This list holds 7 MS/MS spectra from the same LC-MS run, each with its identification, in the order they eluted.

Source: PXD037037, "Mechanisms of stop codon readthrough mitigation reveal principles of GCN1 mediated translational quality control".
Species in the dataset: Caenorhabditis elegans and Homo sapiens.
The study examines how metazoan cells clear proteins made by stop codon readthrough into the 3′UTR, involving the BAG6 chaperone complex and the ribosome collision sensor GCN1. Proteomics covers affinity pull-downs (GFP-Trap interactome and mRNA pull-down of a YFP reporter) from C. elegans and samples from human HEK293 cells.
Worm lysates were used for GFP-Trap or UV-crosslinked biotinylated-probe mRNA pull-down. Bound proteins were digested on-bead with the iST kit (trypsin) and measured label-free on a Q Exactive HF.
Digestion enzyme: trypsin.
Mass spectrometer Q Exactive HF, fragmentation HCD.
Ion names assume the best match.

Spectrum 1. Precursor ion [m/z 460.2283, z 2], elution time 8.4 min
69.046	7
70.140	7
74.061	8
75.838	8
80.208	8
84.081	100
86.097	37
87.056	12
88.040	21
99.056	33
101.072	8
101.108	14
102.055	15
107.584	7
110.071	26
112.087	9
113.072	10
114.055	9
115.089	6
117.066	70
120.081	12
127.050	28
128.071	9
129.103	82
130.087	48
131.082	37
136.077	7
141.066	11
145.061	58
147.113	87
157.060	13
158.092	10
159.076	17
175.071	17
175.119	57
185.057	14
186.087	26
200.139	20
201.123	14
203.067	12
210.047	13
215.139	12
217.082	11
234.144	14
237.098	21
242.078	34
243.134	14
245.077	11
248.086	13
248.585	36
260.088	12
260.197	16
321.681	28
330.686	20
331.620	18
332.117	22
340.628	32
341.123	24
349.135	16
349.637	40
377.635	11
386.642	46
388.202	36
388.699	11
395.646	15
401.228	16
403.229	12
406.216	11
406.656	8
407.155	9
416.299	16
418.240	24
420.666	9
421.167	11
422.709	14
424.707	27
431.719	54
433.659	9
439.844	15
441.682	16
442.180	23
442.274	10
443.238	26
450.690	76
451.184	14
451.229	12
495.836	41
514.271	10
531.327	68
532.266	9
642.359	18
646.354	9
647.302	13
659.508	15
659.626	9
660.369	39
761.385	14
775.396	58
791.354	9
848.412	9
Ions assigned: 84.081: Imm-K-NH3 | 86.097: Imm-L/I | 88.040: Imm-D | 101.108: Imm-K | 112.087: Imm-R-NH3 | 129.103: y1-H2O | 130.087: y1-NH3 | 131.082: a2 | 141.066: b2-H2O | 147.113: y1 | 159.076: b2 | 416.299: y3 | 424.707: y7++ | 451.229: parent-H2O++ | 531.327: y4 | 646.354: y5 | 761.385: y6 | 848.412: y7
Sequence: ASDDDIRK
Conf.: 0.99
Chemical formula: C36H62N12O16
Intensity explained: 27%
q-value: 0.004
From protein: DnaJ homolog subfamily B member 1 (dnj-1, Q17438)
Protein's organism: Caenorhabditis elegans
Stretches of unproven order: I6-R7

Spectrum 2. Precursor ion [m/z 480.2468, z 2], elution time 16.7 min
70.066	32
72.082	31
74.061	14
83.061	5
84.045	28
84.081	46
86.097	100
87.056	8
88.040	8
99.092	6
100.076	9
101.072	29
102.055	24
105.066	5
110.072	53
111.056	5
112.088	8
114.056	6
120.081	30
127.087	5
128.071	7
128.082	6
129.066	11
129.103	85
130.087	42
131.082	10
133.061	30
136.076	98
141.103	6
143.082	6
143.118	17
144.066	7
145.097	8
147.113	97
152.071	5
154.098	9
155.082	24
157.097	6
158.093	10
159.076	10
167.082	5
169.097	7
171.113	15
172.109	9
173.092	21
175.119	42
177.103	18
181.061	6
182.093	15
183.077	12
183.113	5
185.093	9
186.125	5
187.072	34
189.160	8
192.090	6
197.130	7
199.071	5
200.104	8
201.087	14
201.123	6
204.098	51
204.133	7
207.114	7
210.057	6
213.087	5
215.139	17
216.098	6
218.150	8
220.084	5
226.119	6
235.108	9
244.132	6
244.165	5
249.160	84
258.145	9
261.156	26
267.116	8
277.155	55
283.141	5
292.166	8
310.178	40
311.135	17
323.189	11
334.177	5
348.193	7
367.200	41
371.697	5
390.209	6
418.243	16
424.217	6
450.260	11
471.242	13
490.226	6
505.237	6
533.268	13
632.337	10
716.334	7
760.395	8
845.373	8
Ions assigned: 72.082: Imm-V | 74.061: Imm-T | 84.045: Imm-Q-NH3 | 88.040: Imm-D | 101.072: a1 | 112.088: Imm-R-NH3 | 158.093: y1-NH3 | 172.109: a2 | 175.119: y1 | 182.093: b2-H2O | 183.077: b2-NH3 | 200.104: b2 | 311.135: b3-NH3 | 371.697: y7-H2O++ | 418.243: y4 | 471.242: parent-H2O++ | 533.268: y5 | 632.337: y6 | 760.395: y7
Sequence: QAQVDAATR
Conf.: 0.90
Chemical formula: C38H66N14O15
Intensity explained: 17%
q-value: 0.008
From protein: AO13 ankyrin (unc-44, Q17343)
Protein's organism: Caenorhabditis elegans
Stretches of unproven order: Q1-A2, A6-T8

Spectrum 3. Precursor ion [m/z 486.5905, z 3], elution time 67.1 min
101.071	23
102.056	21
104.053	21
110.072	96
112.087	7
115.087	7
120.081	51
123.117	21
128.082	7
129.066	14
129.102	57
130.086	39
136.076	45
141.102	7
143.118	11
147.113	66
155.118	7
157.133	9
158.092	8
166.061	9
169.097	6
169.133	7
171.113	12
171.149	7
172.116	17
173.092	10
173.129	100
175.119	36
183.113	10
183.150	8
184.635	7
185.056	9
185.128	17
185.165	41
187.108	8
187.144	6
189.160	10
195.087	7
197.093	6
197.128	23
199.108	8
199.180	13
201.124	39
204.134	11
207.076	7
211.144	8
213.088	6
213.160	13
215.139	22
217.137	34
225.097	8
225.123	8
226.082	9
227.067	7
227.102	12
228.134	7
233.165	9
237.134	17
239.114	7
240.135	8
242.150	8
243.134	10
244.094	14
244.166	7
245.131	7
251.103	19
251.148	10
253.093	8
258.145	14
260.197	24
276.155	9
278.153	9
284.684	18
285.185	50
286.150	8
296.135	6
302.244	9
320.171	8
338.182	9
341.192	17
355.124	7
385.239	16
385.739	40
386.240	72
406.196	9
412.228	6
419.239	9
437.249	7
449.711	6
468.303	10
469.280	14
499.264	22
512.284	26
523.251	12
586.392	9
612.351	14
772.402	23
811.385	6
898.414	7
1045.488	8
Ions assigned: 102.056: Imm-E | 110.072: Imm-H | 120.081: Imm-F | 129.102: y1-H2O | 130.086: y1-NH3 | 147.113: y1 | 185.165: a2 | 213.160: b2 | 406.196: y6++ | 449.711: y7++ | 523.251: y8++ | 811.385: y6 | 898.414: y7 | 1045.488: y8
Sequence: IVTVFSHENFHK
Conf.: 0.90
Chemical formula: C68H100N18O18
Intensity explained: 25%
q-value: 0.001
From protein: Ubiquitin carboxyl-terminal hydrolase 47 (CELE_T05H10.1, Q22240)
Protein's organism: Caenorhabditis elegans
Stretches of unproven order: I1-V2, T3-V4, H7-H11

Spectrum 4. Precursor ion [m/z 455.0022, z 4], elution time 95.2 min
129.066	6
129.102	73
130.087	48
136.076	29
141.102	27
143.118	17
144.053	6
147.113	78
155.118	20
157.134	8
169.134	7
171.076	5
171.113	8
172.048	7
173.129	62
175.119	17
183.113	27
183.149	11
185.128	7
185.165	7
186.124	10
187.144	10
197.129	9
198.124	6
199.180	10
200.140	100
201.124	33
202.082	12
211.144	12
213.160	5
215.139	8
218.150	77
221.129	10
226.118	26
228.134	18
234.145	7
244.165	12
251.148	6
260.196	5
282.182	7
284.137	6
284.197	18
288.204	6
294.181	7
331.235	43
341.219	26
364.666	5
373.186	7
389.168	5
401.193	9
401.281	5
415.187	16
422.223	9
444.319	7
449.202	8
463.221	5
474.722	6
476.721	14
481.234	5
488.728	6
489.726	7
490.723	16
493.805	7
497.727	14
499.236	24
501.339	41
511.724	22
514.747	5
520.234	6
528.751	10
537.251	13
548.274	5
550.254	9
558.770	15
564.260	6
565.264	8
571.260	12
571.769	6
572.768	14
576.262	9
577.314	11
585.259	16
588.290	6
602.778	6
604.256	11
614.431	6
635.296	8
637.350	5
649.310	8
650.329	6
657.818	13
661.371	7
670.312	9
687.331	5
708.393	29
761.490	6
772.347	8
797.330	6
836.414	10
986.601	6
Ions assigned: 129.102: y1-H2O | 130.087: y1-NH3 | 147.113: y1 | 200.140: a2 | 201.124: y2-NH3 | 218.150: y2 | 228.134: b2 | 284.197: internal LGL | 331.235: y3 | 373.186: internal PQF | 389.168: internal NHH | 444.319: y4 | 493.805: y9++ | 501.339: y5 | 520.234: b9-NH3++ | 528.751: b9++ | 614.431: y6 | 687.331: b12++ | 761.490: y7 | 986.601: y9
Sequence: NITNNHHPQFLGLIAK
Conf.: 0.99
Chemical formula: C82H129N25O22
Intensity explained: 40%
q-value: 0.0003
From protein: Aspartyl aminopeptidase (dnpp-1, Q19087)
Protein's organism: Caenorhabditis elegans
Stretches of unproven order: N1-I2, T3-H7, P8-Q9

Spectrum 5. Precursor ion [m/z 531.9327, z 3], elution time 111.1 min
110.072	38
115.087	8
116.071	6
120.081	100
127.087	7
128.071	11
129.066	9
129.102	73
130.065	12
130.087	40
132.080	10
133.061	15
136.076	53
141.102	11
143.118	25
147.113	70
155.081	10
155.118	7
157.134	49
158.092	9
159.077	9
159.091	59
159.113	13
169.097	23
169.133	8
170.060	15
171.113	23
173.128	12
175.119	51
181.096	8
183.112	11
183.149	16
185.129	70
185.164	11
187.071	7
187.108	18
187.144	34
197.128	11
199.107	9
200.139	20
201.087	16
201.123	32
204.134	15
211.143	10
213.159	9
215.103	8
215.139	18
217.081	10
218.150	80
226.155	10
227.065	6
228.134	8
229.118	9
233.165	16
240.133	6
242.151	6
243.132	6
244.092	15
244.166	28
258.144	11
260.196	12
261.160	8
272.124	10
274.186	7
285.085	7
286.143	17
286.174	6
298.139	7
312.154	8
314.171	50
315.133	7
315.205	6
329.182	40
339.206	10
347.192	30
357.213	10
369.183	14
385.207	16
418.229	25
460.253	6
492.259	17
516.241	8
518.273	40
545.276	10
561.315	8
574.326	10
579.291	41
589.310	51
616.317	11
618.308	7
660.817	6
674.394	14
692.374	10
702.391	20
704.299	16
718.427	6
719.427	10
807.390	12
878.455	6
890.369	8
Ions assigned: 143.118: a2 | 158.092: y1-NH3 | 171.113: b2 | 175.119: y1 | 258.144: a3 | 274.186: y2 | 286.143: b3 | 357.213: a4 | 385.207: b4 | 492.259: y4 | 579.291: y5 | 692.374: y6 | 807.390: y7
Sequence: VADVTEATDISSMVR
Conf.: 0.90
Chemical formula: C65H112N18O26S
Intensity explained: 13%
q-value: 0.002
From protein: Tetratricopeptide SHNi-TPR domain-containing protein (nasp-2, O17687)
Protein's organism: Caenorhabditis elegans
Stretches of unproven order: V1-A2, T5-T8, S12-M13

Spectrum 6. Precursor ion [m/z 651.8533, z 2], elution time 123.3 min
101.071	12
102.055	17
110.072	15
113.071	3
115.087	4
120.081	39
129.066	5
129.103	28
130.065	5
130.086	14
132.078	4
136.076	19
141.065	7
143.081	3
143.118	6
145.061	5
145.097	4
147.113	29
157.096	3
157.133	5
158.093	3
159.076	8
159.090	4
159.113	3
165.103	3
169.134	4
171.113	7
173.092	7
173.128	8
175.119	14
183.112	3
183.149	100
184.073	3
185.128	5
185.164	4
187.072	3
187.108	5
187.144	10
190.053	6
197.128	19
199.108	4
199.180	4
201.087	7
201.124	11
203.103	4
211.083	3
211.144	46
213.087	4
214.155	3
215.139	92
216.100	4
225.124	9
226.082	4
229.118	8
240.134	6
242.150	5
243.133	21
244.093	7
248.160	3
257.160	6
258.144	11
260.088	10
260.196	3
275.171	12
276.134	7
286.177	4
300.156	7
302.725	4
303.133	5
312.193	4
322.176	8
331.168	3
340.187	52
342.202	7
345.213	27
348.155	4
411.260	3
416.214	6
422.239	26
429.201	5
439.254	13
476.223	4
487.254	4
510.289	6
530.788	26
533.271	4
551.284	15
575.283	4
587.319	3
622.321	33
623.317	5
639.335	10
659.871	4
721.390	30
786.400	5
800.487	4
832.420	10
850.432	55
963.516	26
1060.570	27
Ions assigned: 101.071: Imm-Q | 102.055: a1 | 120.081: Imm-F | 129.103: y1-H2O | 130.086: y1-NH3 | 143.118: internal VA-CO | 147.113: y1 | 171.113: internal VA | 173.092: internal AE-CO | 183.149: internal LP-CO | 201.087: internal AE | 201.124: internal EV-CO | 211.144: internal LP | 215.139: a2 | 225.124: b2-H2O | 229.118: internal EV | 243.133: b2 | 257.160: y2-H2O | 258.144: y2-NH3 | 275.171: y2 | 276.134: internal FQ | 300.156: internal EVA | 312.193: a3 | 322.176: b3-H2O | 340.187: b3 | 342.202: internal LEV | 348.155: internal AEF | 422.239: y3 | 429.201: internal EVAE | 439.254: internal PLEV | 510.289: internal PLEVA | 530.788: y9++ | 533.271: y4-H2O | 551.284: y4 | 622.321: y5 | 639.335: internal PLEVAE | 721.390: y6 | 832.420: y7-H2O | 850.432: y7 | 963.516: y8 | 1060.570: y9
Sequence: ELPLEVAEFQK
Conf.: 0.99
Chemical formula: C60H95N13O19
Intensity explained: 72%
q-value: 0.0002
From protein: Ubiquitin carboxyl-terminal hydrolase ubh-4 (ubh-4, Q09444)
Protein's organism: Caenorhabditis elegans
Stretches of unproven order: E1-L2

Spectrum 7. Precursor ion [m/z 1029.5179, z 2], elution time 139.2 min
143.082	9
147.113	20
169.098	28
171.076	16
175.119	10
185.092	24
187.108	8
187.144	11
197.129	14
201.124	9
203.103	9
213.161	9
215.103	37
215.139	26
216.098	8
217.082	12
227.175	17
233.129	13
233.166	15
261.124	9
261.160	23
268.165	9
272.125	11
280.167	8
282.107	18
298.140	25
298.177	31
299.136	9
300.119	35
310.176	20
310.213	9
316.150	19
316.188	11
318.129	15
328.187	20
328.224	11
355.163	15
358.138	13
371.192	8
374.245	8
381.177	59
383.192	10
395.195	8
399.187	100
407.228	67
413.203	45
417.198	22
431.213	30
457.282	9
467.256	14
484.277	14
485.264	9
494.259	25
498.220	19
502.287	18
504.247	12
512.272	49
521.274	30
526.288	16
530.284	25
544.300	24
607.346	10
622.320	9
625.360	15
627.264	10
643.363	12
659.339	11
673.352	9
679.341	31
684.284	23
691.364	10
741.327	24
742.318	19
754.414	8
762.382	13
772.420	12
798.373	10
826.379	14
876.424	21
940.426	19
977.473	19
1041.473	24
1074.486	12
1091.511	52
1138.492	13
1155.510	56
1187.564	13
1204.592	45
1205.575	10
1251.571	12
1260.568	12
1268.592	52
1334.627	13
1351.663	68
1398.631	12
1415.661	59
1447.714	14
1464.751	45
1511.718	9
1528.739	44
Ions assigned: 147.113: y1 | 187.108: a2 | 215.103: b2 | 298.140: b3-H2O | 298.177: internal TTI-H2O | 300.119: internal DTT-H2O | 310.176: y2 | 310.213: internal TIL-H2O | 316.150: b3 | 316.188: internal TTI | 318.129: internal DTT | 328.224: internal TIL | 374.245: internal ILF | 399.187: b4-H2O | 407.228: y3 | 417.198: b4 | 431.213: internal DTTI | 502.287: a5 | 504.247: y4-NH3 | 512.272: b5-H2O | 521.274: y4 | 530.284: b5 | 622.320: y5 | 625.360: b6-H2O | 643.363: b6 | 679.341: y6 | 762.382: y7-CH4SO | 772.420: b7-H2O | 826.379: y7 | 876.424: y8-CH4SO | 940.426: y8 | 977.473: y9-CH4SO | 1041.473: y9 | 1091.511: y10-CH4SO | 1138.492: y10-NH3 | 1155.510: y10 | 1204.592: y11-CH4SO | 1251.571: y11-NH3 | 1268.592: y11 | 1351.663: y12-CH4SO | 1398.631: y12-NH3 | 1415.661: y12 | 1464.751: y13-CH4SO | 1511.718: y13-NH3 | 1528.739: y13
Sequence: VDTTILFLNTNM(ox)GTNPYK
Conf.: 0.99
Chemical formula: C91H144N22O30S
Intensity explained: 60%
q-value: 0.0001
Stretches of unproven order: V1-D2